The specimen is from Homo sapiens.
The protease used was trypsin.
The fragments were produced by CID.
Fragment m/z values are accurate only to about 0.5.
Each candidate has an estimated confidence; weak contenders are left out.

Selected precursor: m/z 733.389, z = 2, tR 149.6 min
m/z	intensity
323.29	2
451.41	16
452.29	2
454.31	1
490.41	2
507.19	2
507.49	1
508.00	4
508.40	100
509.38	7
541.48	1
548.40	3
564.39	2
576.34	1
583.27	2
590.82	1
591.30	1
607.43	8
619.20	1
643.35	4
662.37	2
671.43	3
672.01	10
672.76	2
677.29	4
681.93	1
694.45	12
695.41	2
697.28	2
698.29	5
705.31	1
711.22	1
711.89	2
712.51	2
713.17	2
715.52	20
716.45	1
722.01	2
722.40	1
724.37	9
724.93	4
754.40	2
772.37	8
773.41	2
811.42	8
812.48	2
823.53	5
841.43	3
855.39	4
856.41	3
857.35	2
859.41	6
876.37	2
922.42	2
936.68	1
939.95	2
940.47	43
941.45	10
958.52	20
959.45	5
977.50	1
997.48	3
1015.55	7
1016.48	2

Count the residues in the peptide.
11 amino acid residues.

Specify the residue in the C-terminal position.
K, lysine.

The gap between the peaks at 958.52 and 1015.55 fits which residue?
The peaks are 57.03 apart, matching glycine (G) with residue mass 57.02.

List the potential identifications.
DAVEDLESVGK[TMTpro] [99%]

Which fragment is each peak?
451.41	y1 +K[TMTpro]
508.40	y2 +G
607.43	y3 +V
694.45	y4 +S
823.53	y5 +E
643.35	b6
772.37	b7 +E
859.41	b8 +S
958.52	b9 +V
1015.55	b10 +G
490.41	y2-H2O
841.43	b8-H2O
940.47	b9-H2O
997.48	b10-H2O
724.37	precursor-H2O(2+)
452.29	y1 13C
509.38	y2 13C
695.41	y4 13C
773.41	b7 13C
941.45	b9-H2O 13C
959.45	b9 13C
1016.48	b10 13C

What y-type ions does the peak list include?
y1, y2, y3, y4 and y5.

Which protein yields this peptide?
Dermcidin (DCD, P81605), residues 86 to 96.

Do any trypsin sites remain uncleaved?
None were missed.